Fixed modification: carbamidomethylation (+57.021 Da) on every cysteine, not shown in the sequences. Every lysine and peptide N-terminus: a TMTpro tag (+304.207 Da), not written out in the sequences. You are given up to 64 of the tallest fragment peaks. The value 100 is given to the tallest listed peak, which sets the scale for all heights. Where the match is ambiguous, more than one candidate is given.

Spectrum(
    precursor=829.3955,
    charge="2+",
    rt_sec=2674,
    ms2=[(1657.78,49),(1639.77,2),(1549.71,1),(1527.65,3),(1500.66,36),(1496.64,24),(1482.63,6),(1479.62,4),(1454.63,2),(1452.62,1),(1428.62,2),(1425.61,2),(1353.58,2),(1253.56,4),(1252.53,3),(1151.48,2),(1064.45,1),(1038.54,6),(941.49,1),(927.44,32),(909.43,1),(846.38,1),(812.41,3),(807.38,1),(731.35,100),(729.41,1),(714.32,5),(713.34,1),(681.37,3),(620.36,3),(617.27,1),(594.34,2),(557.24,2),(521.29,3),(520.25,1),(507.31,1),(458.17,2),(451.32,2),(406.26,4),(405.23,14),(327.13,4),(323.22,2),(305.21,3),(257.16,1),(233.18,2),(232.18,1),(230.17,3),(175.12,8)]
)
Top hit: TTSSMDPNDMVR (prob. 99%)
Elemental formula: C60[13C]7H113N17[15N]2O25S2
Monoisotopic mass: 1656.7772 Da
Bond coverage: 9 of 11
Protein: Serine/threonine-protein kinase MARK1 (Mark1, O08678)
Location: 706-717
Species: Rattus norvegicus
Observed mass: 1656.776 Da
Residues whose order the peaks leave open: P7-N8, M10-V11
Peak assignments: {"y1": 175.12, "y2-NH3": 257.16, "intact tag": 305.21, "internal DPN": 327.13, "y3": 405.23, "b1": 406.26, "internal MDPN": 458.17, "b2": 507.31, "y4": 520.25, "internal PNDMV": 557.24, "b3": 594.34, "y5-NH3": 617.27, "b4": 681.37, "y6-H2O": 713.34, "y6-NH3": 714.32, "y6": 731.35, "b5": 812.41, "y7": 846.38, "b6-H2O": 909.43, "b6": 927.44, "y9": 1064.45, "y10": 1151.48, "y11": 1252.53, "b9": 1253.56, "precursor": 1657.78}

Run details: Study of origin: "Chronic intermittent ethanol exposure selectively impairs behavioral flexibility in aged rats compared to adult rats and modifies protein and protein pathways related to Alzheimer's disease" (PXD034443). The specimen is from Rattus norvegicus. Experimental condition: material: hippocampus; time: aged (70 weeks old at start); tmt mix: ethanol gavage and water gavage rats; fraction: 15. Proteins were cut into peptides with trypsin. The peptides were measured on Q Exactive HF.